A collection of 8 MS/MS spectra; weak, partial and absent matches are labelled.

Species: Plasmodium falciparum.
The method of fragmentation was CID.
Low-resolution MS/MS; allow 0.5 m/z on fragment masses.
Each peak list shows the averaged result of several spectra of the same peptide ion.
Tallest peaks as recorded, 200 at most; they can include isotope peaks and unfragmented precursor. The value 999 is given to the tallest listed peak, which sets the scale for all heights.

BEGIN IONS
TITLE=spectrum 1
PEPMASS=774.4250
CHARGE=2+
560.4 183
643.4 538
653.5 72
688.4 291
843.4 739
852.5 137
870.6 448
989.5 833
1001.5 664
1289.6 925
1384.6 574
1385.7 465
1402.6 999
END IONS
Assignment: SIFSILAEQANNLK (60%)
Fragment matches: {"989.5": "b9", "643.4": "b6-H2O", "843.4": "b8-H2O", "1384.6": "b13-NH3", "1385.7": "b13-NH3 iso1"}

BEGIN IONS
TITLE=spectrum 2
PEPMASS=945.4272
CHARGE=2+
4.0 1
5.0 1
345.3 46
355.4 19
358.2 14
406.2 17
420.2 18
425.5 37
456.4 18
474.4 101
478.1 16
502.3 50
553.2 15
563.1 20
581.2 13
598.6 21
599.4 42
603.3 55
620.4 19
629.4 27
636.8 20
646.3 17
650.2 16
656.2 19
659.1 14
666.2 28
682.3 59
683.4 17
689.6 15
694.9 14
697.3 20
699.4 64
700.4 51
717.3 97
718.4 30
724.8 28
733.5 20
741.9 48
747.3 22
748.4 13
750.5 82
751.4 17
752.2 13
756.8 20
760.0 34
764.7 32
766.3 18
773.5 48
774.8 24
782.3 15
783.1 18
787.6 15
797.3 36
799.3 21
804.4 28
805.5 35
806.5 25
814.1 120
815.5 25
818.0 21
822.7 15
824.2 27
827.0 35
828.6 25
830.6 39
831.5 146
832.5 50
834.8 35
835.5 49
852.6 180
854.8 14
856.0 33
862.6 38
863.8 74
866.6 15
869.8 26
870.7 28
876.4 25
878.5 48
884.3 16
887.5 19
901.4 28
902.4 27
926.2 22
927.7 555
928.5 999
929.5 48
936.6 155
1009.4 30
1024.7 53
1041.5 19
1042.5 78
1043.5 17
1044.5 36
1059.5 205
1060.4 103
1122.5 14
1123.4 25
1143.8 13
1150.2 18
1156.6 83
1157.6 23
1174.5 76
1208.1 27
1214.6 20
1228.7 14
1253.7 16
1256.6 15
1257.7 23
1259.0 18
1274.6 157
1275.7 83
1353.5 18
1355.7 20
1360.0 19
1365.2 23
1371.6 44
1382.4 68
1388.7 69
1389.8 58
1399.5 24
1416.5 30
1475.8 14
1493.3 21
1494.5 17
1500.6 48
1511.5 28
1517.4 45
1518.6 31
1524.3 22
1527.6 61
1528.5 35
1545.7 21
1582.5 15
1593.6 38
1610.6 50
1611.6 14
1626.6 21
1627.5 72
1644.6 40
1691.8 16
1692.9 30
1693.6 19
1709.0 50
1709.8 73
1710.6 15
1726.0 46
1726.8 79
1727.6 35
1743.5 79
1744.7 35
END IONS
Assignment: VSGEENTNNNNNEEVVK (99%)
Explained intensity: 40%
Fragment matches: {"474.4": "y4", "603.3": "y5 +E", "1274.6": "y11", "852.6": "y15++", "502.3": "b5", "1416.5": "b13", "1545.7": "b14 +E", "1644.6": "b15 +V", "1257.7": "y11-NH3", "1371.6": "y12-NH3", "1500.6": "y13-NH3", "750.5": "y13-H2O++", "599.4": "b6-NH3", "1399.5": "b13-NH3", "1527.6": "b14-H2O", "1626.6": "b15-H2O", "1726.8": "b16-NH3", "717.3": "b7 or y6", "831.5": "y7 or b8", "928.5": "y8-NH3 or b9-NH3", "1059.5": "y9 or b10", "1156.6": "y10-NH3 or b11-NH3", "936.6": "prec-H2O++", "1275.7": "y11 iso1", "1727.6": "b16-NH3 iso1"}

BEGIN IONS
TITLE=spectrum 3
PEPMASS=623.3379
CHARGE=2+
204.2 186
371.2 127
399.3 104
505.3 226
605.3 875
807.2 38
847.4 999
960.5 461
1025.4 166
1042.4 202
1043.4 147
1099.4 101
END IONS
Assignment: ADVINDLTSIGK (90%)
Explained intensity: 75%
Fragment matches: {"204.2": "y2 +GK", "505.3": "y5 +TSI", "847.4": "y8 +NDL", "960.5": "y9 +I", "399.3": "b4", "1042.4": "b10", "1099.4": "b11 +G", "1025.4": "b10-NH3", "371.2": "a4", "1043.4": "b10 iso1"}

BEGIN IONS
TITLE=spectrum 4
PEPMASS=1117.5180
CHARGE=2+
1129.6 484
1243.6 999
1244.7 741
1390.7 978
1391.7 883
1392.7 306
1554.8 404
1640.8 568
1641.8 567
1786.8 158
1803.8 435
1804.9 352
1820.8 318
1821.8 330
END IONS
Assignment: IETSYSYFNSNYSYTPGLK (90%)
Explained intensity: 91%
Fragment matches: {"1129.6": "y10", "1243.6": "y11 +N", "1390.7": "y12 +F", "1640.8": "y14 +SY", "1803.8": "y15 +Y", "1820.8": "b15", "1786.8": "y15-NH3", "1244.7": "y11 iso1", "1391.7": "y12 iso1", "1641.8": "y14 iso1", "1804.9": "y15 iso1", "1821.8": "b15 iso1"}

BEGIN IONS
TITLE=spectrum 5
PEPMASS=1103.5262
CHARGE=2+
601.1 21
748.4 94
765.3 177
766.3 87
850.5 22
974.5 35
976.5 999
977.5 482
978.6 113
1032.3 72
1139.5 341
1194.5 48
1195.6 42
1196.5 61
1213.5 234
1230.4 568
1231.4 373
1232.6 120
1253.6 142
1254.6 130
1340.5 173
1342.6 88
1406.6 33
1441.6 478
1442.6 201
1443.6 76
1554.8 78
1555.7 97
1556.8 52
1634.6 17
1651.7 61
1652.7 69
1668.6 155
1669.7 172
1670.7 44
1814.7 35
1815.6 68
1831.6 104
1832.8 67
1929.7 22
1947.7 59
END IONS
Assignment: DFQNFITSNYPNNIYDLK (99%)
Explained intensity: 84%
Fragment matches: {"976.5": "y8", "1139.5": "y9 +Y", "1253.6": "y10 +N", "1340.5": "y11 +S", "1441.6": "y12 +T", "1554.8": "y13 +I", "1230.4": "b10", "1555.7": "b13 +PNN", "1668.6": "b14 +I", "1831.6": "b15 +Y", "1213.5": "b10-NH3", "1651.7": "b14-NH3", "1814.7": "b15-NH3", "1929.7": "b16-NH3", "748.4": "y6-NH3 or b6-NH3", "765.3": "b6 or y6", "977.5": "y8 iso1", "1231.4": "b10 iso1", "1254.6": "y10 iso1", "1442.6": "y12 iso1", "1556.8": "b13 iso1", "1652.7": "b14-NH3 iso1", "1669.7": "b14 iso1", "1832.8": "b15 iso1"}

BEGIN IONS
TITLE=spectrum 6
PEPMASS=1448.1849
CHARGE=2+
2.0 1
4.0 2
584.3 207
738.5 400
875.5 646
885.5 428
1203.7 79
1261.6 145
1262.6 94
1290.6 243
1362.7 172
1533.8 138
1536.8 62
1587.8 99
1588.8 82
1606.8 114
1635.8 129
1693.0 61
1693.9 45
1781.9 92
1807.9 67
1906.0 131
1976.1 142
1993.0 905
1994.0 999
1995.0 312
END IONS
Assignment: [Acetyl]-AYHLGATFPNFTATASNVDGVFDFYK (90%)
Explained intensity: 87%
Fragment matches: {"875.5": "y7", "1203.7": "y10 +NVD", "1290.6": "y11 +S", "1533.8": "y14 +ATA", "1781.9": "y16 +FT", "1993.0": "y18 +PN", "584.3": "b5", "1261.6": "b11", "1362.7": "b12 +T", "1693.0": "b16", "1906.0": "b18 +NV", "1976.1": "y18-NH3", "738.5": "b7-H2O", "885.5": "b8-H2O", "1587.8": "b15-H2O", "1262.6": "b11 iso1", "1693.9": "b16 iso1", "1994.0": "y18 iso1"}

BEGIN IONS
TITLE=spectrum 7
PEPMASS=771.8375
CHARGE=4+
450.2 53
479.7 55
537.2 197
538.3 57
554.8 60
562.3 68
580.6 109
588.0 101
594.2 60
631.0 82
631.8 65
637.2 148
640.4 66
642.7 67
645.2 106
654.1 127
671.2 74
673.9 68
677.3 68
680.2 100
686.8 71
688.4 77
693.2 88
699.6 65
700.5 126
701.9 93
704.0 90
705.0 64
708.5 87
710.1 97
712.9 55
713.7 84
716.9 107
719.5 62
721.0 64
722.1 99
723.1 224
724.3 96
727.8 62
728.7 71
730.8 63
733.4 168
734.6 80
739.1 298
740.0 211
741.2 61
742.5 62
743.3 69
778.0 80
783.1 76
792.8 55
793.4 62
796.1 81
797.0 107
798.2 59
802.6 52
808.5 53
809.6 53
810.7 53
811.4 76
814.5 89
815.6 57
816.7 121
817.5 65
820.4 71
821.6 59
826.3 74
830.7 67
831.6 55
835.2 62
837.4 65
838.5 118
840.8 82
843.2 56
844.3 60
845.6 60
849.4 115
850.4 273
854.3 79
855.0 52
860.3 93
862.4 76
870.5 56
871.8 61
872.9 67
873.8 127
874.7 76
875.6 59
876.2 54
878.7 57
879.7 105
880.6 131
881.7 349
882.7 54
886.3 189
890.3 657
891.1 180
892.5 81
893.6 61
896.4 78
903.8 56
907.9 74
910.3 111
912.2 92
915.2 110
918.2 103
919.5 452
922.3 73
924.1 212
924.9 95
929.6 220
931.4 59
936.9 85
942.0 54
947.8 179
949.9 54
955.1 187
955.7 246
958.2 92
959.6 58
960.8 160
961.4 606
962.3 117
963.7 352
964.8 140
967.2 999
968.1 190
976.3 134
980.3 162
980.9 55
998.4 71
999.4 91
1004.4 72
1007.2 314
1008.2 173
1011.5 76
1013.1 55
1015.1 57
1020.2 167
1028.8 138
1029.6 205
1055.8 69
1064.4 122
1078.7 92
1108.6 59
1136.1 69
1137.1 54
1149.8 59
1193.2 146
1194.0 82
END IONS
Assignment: GEEDYHNLNSFFESHSYVDNYSVGFK (99%)
Explained intensity: 20%
Fragment matches: {"450.2": "y4", "537.2": "y5 +S", "700.5": "y6 +Y", "814.5": "y7 +N", "929.6": "y8 +D", "816.7": "y14++", "890.3": "y15++ +F", "963.7": "y16++ +F", "1007.2": "y17++ +S", "967.2": "y24+++", "594.2": "b5", "1078.7": "b18++", "1193.2": "b20++ +DN", "538.3": "y5 iso1", "815.6": "y7 iso1"}

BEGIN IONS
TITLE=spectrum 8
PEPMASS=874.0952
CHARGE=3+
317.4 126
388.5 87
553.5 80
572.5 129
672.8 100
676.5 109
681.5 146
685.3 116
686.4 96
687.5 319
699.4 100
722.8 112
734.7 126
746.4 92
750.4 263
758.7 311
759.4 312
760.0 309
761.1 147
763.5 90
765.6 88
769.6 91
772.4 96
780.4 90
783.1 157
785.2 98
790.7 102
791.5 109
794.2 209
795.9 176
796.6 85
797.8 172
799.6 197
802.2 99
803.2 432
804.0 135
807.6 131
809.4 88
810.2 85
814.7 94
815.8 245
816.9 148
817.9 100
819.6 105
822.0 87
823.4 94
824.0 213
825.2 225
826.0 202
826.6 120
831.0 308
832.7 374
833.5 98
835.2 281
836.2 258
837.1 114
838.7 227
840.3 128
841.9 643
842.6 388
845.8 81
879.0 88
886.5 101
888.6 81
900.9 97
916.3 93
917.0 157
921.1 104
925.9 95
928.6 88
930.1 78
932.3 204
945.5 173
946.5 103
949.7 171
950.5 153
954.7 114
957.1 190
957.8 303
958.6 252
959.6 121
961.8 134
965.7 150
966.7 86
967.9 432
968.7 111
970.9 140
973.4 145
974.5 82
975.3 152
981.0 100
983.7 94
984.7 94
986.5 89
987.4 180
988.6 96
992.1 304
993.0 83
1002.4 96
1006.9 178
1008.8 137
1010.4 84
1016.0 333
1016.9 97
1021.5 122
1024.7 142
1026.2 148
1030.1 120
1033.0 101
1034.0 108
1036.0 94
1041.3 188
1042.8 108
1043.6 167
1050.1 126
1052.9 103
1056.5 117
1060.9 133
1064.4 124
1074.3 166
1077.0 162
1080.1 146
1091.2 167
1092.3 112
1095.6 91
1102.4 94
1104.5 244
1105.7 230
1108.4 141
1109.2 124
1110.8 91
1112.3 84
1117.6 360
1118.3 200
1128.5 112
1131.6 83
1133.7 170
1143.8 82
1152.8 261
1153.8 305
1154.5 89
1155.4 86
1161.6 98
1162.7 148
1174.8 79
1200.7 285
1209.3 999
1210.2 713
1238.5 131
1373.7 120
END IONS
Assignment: EVVSNHDELMTNFFAQADALAIGK (90%)
Explained intensity: 17%
Fragment matches: {"317.4": "y3 +IGK", "388.5": "y4 +A", "572.5": "y6 +AL", "687.5": "y7 +D", "758.7": "y8 +A", "886.5": "y9 +Q", "957.8": "y10 +A", "799.6": "y15++", "1154.5": "b10", "832.7": "b14++", "932.3": "b16++ +AQ", "967.9": "b17++ +A", "1060.9": "b19++ +DA", "1152.8": "b21++ +LA", "1209.3": "b22++ +I"}